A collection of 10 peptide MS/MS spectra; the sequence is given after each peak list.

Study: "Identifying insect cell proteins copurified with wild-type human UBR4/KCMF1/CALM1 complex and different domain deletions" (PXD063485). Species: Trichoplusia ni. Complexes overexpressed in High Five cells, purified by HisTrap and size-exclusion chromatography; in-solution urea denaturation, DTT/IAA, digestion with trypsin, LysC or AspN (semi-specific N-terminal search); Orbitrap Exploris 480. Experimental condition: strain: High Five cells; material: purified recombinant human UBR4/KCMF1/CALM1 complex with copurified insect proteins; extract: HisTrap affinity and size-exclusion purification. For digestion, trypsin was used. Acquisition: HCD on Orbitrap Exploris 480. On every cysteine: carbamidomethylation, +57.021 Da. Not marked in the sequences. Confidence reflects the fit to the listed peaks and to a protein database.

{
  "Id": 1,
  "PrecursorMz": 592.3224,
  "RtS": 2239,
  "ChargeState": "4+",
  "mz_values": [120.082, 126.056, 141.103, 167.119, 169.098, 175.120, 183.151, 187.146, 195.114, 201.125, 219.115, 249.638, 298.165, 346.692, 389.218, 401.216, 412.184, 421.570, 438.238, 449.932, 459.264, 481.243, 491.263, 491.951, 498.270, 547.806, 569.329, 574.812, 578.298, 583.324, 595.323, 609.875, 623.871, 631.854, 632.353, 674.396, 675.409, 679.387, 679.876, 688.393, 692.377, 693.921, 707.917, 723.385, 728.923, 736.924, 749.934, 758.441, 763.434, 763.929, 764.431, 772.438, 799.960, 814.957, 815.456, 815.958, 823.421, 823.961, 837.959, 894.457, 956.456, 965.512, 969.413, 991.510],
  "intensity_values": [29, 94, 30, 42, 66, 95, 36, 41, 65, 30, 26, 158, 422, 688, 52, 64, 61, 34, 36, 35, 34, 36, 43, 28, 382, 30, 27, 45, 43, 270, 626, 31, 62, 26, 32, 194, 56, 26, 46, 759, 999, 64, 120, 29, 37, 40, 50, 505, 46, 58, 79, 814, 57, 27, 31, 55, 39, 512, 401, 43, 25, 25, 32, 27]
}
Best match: EHRAPRPHLAPLPAMPPPPER
Estimated confidence: 0.99
Modified residues: none; Formula: C106H168N34O26S; Error: +0.6 ppm
Peak assignments: 692.377 is y(6); 772.438 is b(14) 2+; 688.393 is b(12) 2+; 346.692 is y(6) 2+; 595.323 is y(5); 298.165 is y(5) 2+; 837.959 is b(15) 2+; 498.270 is y(4); 583.324 is b(10) 2+; 249.638 is y(4) 2+; 175.120 is y(1); 764.431 is b(14)-NH3 2+ isotope; 169.098 is internal AP; 195.114 is internal PP; 401.216 is y(3); 763.929 is b(14)-NH3 2+; 389.218 is b(10) 3+; 763.434 is b(14)-H2O 2+; 679.876 is b(12)-NH3 2+; 574.812 is b(10)-NH3 2+; 578.298 is y(5)-NH3; 491.263 is b(8) 2+; 894.457 is y(8); 167.119 is internal PP-CO; 736.924 is b(13) 2+; 823.421 is y(7); 481.243 is y(4)-NH3; 421.570 is b(11) 3+; 459.264 is b(12) 3+; 632.353 is b(11) 2+ isotope; 141.103 is internal AP-CO; 547.806 is b(9) 2+; 991.510 is y(9); 631.854 is b(11) 2+; 679.387 is b(12)-H2O 2+

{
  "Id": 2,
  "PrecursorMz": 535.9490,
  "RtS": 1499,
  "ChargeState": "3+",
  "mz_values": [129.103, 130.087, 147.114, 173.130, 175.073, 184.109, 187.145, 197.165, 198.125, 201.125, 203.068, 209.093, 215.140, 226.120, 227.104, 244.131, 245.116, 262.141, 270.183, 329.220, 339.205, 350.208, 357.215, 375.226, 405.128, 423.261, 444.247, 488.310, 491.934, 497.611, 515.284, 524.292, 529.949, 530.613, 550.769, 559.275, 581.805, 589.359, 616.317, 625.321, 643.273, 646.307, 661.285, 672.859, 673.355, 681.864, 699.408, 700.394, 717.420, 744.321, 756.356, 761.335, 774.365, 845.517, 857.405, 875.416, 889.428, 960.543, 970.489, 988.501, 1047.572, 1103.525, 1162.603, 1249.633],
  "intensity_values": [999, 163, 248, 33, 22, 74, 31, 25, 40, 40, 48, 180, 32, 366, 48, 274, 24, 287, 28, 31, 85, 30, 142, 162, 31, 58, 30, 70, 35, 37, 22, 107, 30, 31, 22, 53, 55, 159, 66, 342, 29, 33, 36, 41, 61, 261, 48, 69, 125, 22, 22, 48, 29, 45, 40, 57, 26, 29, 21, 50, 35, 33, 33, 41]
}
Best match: DKISDSDKQTILDK
Estimated confidence: 0.99
Modified residues: none; Formula: C67H116N18O27; Error: -0.3 ppm
Peak assignments: 129.103 is y(1)-H2O; 226.120 is b(2)-H2O; 625.321 is y(11) 2+; 262.141 is y(2); 244.131 is b(2); 681.864 is y(12) 2+; 147.114 is y(1); 130.087 is y(1)-NH3; 375.226 is y(3); 589.359 is y(5); 357.215 is b(3); 717.420 is y(6); 524.292 is y(9) 2+; 339.205 is b(3)-H2O; 488.310 is y(4); 700.394 is y(6)-NH3; 616.317 is b(11) 2+; 673.355 is y(12)-NH3 2+; 423.261 is y(7) 2+; 581.805 is y(10) 2+; 559.275 is b(5); 203.068 is internal SD; 761.335 is b(7); 227.104 is b(2)-NH3; 699.408 is y(6)-H2O; 845.517 is y(7); 1249.633 is y(11); 672.859 is b(12) 2+; 201.125 is internal IS; 497.611 is y(13) 3+; 1047.572 is y(9); 646.307 is b(6); 1162.603 is y(10); 173.130 is internal IS-CO; 215.140 is internal TI; 405.128 is internal SDSD; 187.145 is internal TI-CO; 329.220 is a(3); 529.949 is precursor-H2O 3+; 444.247 is b(4); 350.208 is y(6)-H2O 2+; 960.543 is y(8); 889.428 is b(8); 245.116 is y(2)-NH3; 175.073 is internal SD-CO; 515.284 is y(9)-H2O 2+; 550.769 is b(10)-H2O 2+

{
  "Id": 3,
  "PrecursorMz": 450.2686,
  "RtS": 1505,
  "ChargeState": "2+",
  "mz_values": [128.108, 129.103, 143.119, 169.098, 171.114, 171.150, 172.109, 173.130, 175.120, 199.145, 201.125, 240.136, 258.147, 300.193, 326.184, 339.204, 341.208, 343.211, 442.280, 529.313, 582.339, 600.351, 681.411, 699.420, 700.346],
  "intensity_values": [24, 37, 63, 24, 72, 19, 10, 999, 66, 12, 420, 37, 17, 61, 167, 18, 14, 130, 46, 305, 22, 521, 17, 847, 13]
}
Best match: TVVASVPAR
Estimated confidence: 0.99
Modified residues: none; Formula: C39H70N12O12; Error: -1.1 ppm
Peak assignments: 173.130 is a(2); 699.420 is y(7); 600.351 is y(6); 201.125 is b(2); 529.313 is y(5); 326.184 is y(3)-NH3; 343.211 is y(3); 171.114 is internal VA; 175.120 is y(1); 143.119 is internal VA-CO; 300.193 is b(3); 442.280 is y(4); 240.136 is internal VAS-H2O; 169.098 is internal PA; 582.339 is y(6)-H2O; 171.150 is internal VV-CO; 258.147 is internal VAS; 681.411 is y(7)-H2O; 341.208 is y(7)-H2O 2+; 199.145 is internal VV

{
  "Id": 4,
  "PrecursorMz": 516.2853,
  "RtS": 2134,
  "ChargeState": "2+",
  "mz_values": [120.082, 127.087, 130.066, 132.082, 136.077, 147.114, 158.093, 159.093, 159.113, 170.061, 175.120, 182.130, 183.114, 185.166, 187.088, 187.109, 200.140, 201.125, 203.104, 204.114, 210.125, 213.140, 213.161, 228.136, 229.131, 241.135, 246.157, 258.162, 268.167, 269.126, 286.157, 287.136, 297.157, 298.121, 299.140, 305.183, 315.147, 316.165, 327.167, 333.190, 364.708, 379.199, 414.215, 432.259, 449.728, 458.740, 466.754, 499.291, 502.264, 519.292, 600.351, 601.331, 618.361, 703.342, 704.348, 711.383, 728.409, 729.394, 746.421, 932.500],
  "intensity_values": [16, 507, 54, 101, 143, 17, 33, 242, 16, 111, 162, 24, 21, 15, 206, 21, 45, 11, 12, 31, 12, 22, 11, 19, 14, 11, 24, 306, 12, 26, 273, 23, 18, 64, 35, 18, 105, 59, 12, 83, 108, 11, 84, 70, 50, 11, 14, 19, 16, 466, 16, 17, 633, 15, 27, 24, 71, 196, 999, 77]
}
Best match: VWQVSVSAR
Estimated confidence: 0.99
Modified residues: none; Formula: C46H74N14O13; Error: +0.1 ppm
Peak assignments: 746.421 is y(7); 618.361 is y(6); 519.292 is y(5); 258.162 is a(2); 286.157 is b(2); 159.093 is immonium W; 729.394 is y(7)-NH3; 175.120 is y(1); 364.708 is y(7)-H2O 2+; 315.147 is internal WQ; 414.215 is b(3); 333.190 is y(3); 932.500 is y(8); 728.409 is y(7)-H2O; 432.259 is y(4); 316.165 is y(3)-NH3; 200.140 is internal QV-CO; 158.093 is y(1)-NH3; 246.157 is y(2); 187.109 is internal VS; 228.136 is internal QV; 601.331 is y(6)-NH3; 502.264 is y(5)-NH3; 600.351 is y(6)-H2O; 159.113 is internal VS-CO; 466.754 is y(8) 2+; 229.131 is y(2)-NH3

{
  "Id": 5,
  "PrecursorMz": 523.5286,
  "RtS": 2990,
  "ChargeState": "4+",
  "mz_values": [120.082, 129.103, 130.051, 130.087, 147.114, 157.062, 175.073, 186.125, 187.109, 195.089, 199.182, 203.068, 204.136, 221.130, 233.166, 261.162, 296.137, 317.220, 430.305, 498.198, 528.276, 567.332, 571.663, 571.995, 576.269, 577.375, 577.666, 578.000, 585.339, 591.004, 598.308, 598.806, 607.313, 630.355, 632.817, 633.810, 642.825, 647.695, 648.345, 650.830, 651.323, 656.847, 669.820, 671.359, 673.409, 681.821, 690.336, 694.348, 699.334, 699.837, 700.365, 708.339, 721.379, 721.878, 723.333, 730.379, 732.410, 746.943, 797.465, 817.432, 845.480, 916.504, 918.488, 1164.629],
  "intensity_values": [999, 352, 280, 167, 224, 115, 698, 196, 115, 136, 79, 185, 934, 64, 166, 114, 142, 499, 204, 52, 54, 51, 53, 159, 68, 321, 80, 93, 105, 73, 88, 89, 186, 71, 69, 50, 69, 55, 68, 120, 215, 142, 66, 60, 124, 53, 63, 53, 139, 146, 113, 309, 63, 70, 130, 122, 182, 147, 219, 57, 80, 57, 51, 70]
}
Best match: DSTGHTFATRLNNVFIIGK
Estimated confidence: 0.99
Modified residues: none; Formula: C93H147N27O28; Error: -2.7 ppm
Peak assignments: 120.082 is immonium F; 204.136 is y(2); 175.073 is a(2); 317.220 is y(3); 129.103 is y(1)-H2O; 577.375 is y(5); 708.339 is b(13) 2+; 147.114 is y(1); 797.465 is y(14) 2+; 651.323 is b(12) 2+; 430.305 is y(4); 186.125 is y(2)-H2O; 203.068 is b(2); 130.087 is y(1)-NH3; 233.166 is internal FI-CO; 746.943 is y(13) 2+; 699.837 is b(13)-H2O 2+ isotope; 296.137 is internal TGH; 699.334 is b(13)-H2O 2+; 195.089 is internal GH; 673.409 is y(12) 2+; 187.109 is y(2)-NH3; 261.162 is internal FI; 578.000 is y(15) 3+ isotope; 577.666 is y(15) 3+; 630.355 is y(17) 3+; 498.198 is b(5)

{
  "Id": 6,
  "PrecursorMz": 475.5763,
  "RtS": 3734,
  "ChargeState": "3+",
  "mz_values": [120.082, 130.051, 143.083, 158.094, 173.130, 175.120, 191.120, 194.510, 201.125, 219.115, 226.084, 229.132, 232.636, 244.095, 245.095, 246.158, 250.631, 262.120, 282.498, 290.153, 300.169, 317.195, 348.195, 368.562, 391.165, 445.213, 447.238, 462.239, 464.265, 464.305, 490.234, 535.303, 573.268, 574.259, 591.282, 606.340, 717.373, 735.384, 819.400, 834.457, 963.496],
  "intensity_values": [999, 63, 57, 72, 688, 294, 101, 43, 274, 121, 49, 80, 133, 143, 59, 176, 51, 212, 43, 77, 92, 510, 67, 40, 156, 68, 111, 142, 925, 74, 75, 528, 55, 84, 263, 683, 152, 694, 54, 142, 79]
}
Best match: SLFNEVEAAFAAR
Estimated confidence: 0.99
Modified residues: none; Formula: C64H97N17O20; Error: -1.8 ppm
Peak assignments: 120.082 is immonium F; 464.265 is y(4); 735.384 is y(7); 173.130 is a(2); 606.340 is y(6); 535.303 is y(5); 317.195 is y(3); 175.120 is y(1); 201.125 is b(2); 591.282 is b(5); 262.120 is internal FN; 246.158 is y(2); 391.165 is internal FNE; 717.373 is y(7)-H2O; 244.095 is internal NE; 462.239 is b(4); 834.457 is y(8); 232.636 is y(4) 2+; 219.115 is internal AF; 447.238 is y(4)-NH3; 191.120 is internal AF-CO; 300.169 is y(3)-NH3; 574.259 is b(5)-NH3; 229.132 is y(2)-NH3; 963.496 is y(9); 290.153 is internal AAF; 490.234 is internal FNEV; 158.094 is y(1)-NH3; 445.213 is b(4)-NH3; 348.195 is b(3); 143.083 is internal AA; 573.268 is b(5)-H2O; 819.400 is b(7); 226.084 is internal NE-H2O

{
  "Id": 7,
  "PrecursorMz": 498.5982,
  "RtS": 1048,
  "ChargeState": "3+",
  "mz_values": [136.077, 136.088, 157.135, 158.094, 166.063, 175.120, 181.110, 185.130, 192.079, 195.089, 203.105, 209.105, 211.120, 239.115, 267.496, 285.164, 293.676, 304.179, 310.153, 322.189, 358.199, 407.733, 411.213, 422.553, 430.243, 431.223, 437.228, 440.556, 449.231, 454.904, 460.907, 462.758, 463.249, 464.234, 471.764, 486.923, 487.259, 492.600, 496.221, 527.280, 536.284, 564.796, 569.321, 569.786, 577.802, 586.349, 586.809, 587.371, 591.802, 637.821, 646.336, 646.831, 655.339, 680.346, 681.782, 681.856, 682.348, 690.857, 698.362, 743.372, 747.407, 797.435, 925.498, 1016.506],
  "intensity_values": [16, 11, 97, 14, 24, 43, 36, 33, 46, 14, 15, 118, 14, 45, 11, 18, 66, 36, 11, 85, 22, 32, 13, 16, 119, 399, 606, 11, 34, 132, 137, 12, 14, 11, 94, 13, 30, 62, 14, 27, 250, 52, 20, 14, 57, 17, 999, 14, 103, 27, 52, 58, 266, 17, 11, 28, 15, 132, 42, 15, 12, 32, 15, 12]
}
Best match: LAHTEQVERPTGR
Estimated confidence: 0.99
Modified residues: none; Formula: C62H104N22O21; Error: -1.2 ppm
Peak assignments: 586.809 is y(10) 2+; 437.228 is y(11) 3+; 655.339 is y(11) 2+; 536.284 is y(9) 2+; 460.907 is y(12) 3+; 690.857 is y(12) 2+; 430.243 is y(4); 209.105 is internal AH; 157.135 is a(2); 471.764 is y(8) 2+; 322.189 is b(3); 293.676 is y(5) 2+; 492.600 is precursor-H2O 3+; 646.831 is y(11)-NH3 2+; 577.802 is y(10)-H2O 2+; 646.336 is y(11)-H2O 2+; 239.115 is internal HT; 175.120 is y(1); 698.362 is y(6)-NH3; 304.179 is b(3)-H2O; 181.110 is internal AH-CO; 185.130 is b(2); 797.435 is y(7)-NH3; 407.733 is y(7) 2+; 681.856 is y(12)-H2O 2+; 527.280 is y(9)-H2O 2+; 358.199 is y(6) 2+; 569.321 is y(5)-NH3; 285.164 is y(5)-NH3 2+; 680.346 is b(6); 586.349 is y(5); 925.498 is y(8)-NH3; 682.348 is y(12)-NH3 2+; 463.249 is y(8)-NH3 2+; 211.120 is internal HT-CO; 158.094 is y(1)-NH3; 496.221 is internal HTEQ; 462.758 is y(8)-H2O 2+; 310.153 is internal AHT

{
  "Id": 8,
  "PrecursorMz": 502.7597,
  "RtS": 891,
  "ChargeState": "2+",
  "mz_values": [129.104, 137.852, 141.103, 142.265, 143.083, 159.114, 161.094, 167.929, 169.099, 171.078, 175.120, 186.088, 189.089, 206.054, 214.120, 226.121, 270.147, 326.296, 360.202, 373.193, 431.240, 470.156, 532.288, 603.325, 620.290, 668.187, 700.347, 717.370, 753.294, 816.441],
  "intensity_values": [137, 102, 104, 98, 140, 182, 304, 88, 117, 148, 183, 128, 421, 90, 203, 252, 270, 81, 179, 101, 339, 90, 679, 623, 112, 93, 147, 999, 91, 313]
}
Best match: TSVNATAGGAR
Estimated confidence: 0.99
Modified residues: none; Formula: C39H69N15O16; Error: +0.2 ppm
Peak assignments: 717.370 is y(8); 532.288 is y(6); 603.325 is y(7); 189.089 is b(2); 431.240 is y(5); 816.441 is y(9); 161.094 is a(2); 270.147 is b(3)-H2O; 214.120 is internal VN; 175.120 is y(1); 360.202 is y(4); 171.078 is b(2)-H2O; 700.347 is y(8)-NH3; 186.088 is internal NA

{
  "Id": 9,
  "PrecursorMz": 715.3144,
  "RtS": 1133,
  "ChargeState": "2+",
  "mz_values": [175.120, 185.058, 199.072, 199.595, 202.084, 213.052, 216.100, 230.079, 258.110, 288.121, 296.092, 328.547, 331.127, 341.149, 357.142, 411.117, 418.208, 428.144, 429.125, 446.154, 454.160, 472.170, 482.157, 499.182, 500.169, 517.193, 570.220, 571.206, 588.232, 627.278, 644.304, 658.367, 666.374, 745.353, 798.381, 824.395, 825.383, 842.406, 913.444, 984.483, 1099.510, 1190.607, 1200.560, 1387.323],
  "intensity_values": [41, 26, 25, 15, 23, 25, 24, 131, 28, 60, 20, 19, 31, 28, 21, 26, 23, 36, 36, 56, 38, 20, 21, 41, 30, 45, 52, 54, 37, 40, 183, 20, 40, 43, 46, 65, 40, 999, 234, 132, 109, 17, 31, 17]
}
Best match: DNTDAAPTPENER
Estimated confidence: 0.99
Modified residues: none; Formula: C56H88N18O26; Error: +1.8 ppm
Peak assignments: 842.406 is y(7); 913.444 is y(8); 644.304 is y(5); 984.483 is y(9); 230.079 is b(2); 1099.510 is y(10); 824.395 is y(7)-H2O; 288.121 is internal TDA; 446.154 is b(4); 571.206 is b(6)-NH3; 570.220 is b(6)-H2O; 517.193 is b(5); 745.353 is y(6); 175.120 is y(1); 499.182 is b(5)-H2O; 627.278 is y(5)-NH3; 825.383 is y(7)-NH3; 588.232 is b(6); 429.125 is b(4)-NH3; 428.144 is b(4)-H2O; 331.127 is b(3); 1200.560 is y(11); 500.169 is b(5)-NH3; 258.110 is internal DAA; 341.149 is internal PEN; 213.052 is b(2)-NH3; 216.100 is internal NT; 202.084 is a(2); 418.208 is y(3)

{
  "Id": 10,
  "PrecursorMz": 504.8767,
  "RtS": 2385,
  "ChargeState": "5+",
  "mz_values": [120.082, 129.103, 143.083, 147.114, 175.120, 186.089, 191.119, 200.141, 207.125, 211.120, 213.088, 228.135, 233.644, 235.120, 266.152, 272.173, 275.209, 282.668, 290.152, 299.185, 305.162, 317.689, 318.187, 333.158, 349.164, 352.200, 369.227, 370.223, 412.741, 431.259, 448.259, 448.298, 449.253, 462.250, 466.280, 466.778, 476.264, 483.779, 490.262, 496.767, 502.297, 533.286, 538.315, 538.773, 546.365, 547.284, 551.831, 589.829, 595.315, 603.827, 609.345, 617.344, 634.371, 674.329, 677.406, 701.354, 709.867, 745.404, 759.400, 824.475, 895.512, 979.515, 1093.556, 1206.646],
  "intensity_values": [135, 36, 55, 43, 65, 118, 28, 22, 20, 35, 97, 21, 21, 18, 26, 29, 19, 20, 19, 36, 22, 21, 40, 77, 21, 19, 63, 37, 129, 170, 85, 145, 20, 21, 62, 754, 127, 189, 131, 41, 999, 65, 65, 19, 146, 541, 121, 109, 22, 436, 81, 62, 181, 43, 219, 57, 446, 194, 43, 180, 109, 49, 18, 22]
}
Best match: AFRLEQPHNLPDVAAARPAPPPR
Estimated confidence: 0.99
Modified residues: none; Formula: C113H178N36O30; Error: -1.5 ppm
Peak assignments: 502.297 is y(10) 2+; 466.778 is y(9) 2+; 547.284 is b(9) 2+; 709.867 is b(12) 2+; 603.827 is b(10) 2+; 745.404 is b(6); 634.371 is y(6); 431.259 is y(8) 2+; 120.082 is immonium F; 490.262 is b(8) 2+; 551.831 is y(11) 2+; 213.088 is internal PD; 609.345 is y(12) 2+; 175.120 is y(1); 369.227 is y(3); 466.280 is y(4); 617.344 is b(5); 701.354 is b(12)-NH3 2+; 143.083 is internal AA; 979.515 is b(8); 759.400 is b(13) 2+; 674.329 is internal PHNLPD; 370.223 is internal AAAR; 299.185 is internal AAR; 272.173 is y(2); 191.119 is a(2); 266.152 is internal PAP; 595.315 is b(10)-NH3 2+; 1206.646 is b(10); 200.141 is internal NL-CO; 233.644 is y(4) 2+; 228.135 is internal NL; 462.250 is internal PHNL; 349.164 is internal PHN; 317.689 is y(6) 2+; 449.253 is y(4)-NH3; 207.125 is internal PH-CO; 352.200 is y(3)-NH3; 538.773 is b(9)-NH3 2+; 235.120 is internal PH; 1093.556 is b(9)